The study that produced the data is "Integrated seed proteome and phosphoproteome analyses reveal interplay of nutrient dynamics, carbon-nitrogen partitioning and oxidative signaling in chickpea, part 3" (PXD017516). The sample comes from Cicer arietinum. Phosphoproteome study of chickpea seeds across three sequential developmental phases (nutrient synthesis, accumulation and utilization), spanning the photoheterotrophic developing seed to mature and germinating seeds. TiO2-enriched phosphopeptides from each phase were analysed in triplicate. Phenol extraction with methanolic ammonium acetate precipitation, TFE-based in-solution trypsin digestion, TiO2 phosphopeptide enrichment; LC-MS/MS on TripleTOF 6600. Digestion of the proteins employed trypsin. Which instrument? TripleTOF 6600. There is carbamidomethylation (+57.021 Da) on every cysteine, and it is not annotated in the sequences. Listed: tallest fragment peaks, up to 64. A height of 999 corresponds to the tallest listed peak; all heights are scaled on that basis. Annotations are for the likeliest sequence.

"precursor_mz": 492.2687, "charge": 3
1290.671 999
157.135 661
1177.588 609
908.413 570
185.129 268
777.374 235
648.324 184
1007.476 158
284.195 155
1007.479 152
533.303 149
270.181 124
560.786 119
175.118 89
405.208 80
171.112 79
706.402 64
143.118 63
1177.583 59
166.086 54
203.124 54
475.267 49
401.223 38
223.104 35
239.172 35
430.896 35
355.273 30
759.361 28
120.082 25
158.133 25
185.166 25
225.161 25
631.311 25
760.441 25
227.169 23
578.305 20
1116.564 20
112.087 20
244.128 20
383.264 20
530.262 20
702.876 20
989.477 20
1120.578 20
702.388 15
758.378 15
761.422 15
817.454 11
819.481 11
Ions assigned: 175.118 -> y1; 405.208 -> y3; 533.303 -> y4; 648.324 -> y5; 777.374 -> y6; 908.413 -> y7; 1007.479 -> y8; 1120.578 -> y9; 560.786 -> y9 2+; 1177.588 -> y10; 1290.671 -> y11; 430.896 -> y11 3+; 702.388 -> y12 2+; 185.129 -> b2; 631.311 -> y5-NH3; 759.361 -> y6-H2O; 989.477 -> y8-H2O; 157.135 -> a2; 143.118 -> internal-IG-CO; 171.112 -> internal-IG; 244.128 -> internal-DK; 270.181 -> internal-GLV; 284.195 -> internal-IIG; 383.264 -> internal-IGLV; 401.223 -> internal-GLVM; 112.087 -> imm(R-NH3)
Sequence: AIIGLVMEDKTER
Reliability: 99%
Runners-up: none close
Mods: none
Chemical formula: C63H111N17O21S
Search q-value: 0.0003
Protein: Sucrose-binding protein-like (LOC101499776, A0A1S2XVJ8)
Position in protein: 155-167
Taxon: Cicer arietinum
Neutral mass: 1473.784 Da
Order not fixed by the main ion series: T11-E12